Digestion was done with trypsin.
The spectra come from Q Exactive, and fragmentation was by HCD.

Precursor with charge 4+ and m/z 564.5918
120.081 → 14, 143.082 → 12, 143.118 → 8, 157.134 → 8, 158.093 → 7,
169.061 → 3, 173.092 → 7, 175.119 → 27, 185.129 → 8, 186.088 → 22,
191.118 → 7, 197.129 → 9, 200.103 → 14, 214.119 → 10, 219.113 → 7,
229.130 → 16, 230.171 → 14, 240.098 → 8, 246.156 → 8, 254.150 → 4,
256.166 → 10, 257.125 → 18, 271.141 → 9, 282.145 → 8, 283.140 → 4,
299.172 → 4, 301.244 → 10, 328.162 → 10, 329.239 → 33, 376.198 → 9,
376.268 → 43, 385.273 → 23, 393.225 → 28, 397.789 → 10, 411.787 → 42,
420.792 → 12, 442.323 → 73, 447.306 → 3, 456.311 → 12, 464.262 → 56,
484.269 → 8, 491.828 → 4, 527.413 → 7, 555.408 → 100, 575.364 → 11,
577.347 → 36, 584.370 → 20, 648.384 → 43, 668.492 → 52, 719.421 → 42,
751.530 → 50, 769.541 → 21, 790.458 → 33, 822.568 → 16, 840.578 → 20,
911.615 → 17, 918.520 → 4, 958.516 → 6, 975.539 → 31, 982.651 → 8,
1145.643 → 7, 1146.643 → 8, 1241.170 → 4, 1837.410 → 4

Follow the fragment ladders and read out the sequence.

Neutral mass 2254.338 Da (precursor m/z 564.5918, 4+).

y-ion ladder, read starting at the C-terminus, from H2O plus a proton (19.018):
y1 175.119: +156.101 = R
y2 246.156: +71.037 = A
y3 393.225: +147.069 = F
y4 464.262: +71.037 = A
y5 577.347: +113.085 = L/I
y6 648.384: +71.037 = A
y7 719.421: +71.037 = A
y8 790.458: +71.037 = A
y9 918.520: +128.062 = Q
y10 975.539: +57.019 = G
y12 1145.643: +170.104 = a gap that could be A + V, or G + L/I
From the final y ion to the whole peptide (MH+): 1109.70 = unidentified residues

b series, read from the N-terminus, starting from a proton (1.007):
b1 329.239: +328.232 = V with the terminal +229.16
b2 442.323: +113.084 = L/I
b3 555.408: +113.085 = L/I
b4 668.492: +113.084 = L/I
b5 769.541: +101.049 = T
b6 840.578: +71.037 = A
b7 911.615: +71.037 = A
b8 982.651: +71.036 = A

From b 982.651, y 1145.643 and the neutral mass: 128.06 = Q

So far the sequence reads (tmt)-VLLLTAAAQ[gap 170.104]GQAAALAFAR, with masses in place of the unread parts. Mass does not tell L from I, so L stands for either.

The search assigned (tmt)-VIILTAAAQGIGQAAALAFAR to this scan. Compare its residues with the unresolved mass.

GI accounts for the 170.104 gap (calc. 170.106).
Calculated mass 2254.336 Da; observed 2254.338 Da.

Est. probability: 99%
Marked peaks: 175.119 y_1; 246.156 y_2; 393.225 y_3; 464.262 y_4; 577.347 y_5; 648.384 y_6; 719.421 y_7; 790.458 y_8; 918.520 y_9; 975.539 y_10; 1145.643 y_12; 329.239 b_1; 442.323 b_2; 555.408 b_3; 668.492 b_4; 769.541 b_5; 840.578 b_6; 911.615 b_7; 982.651 b_8; 158.093 y_1-NH3; 229.130 y_2-NH3; 376.198 y_3-NH3; 958.516 y_10-NH3; 751.530 b_5-H2O; 822.568 b_6-H2O; 301.244 a_1; 527.413 a_3; 143.082 internal-AA; 157.134 internal-AL-CO; 173.092 internal-TA; 185.129 internal-AL; 186.088 internal-QG; 191.118 internal-AF-CO; 200.103 internal-AQ; 214.119 internal-AAA; 219.113 internal-AF; 256.166 internal-AAL; 257.125 internal-AQG; 271.141 internal-AAQ; 299.172 internal-QGI; 328.162 internal-AAQG; 120.081 F immonium; 230.171 intact tag; 1146.643 y_12 isotope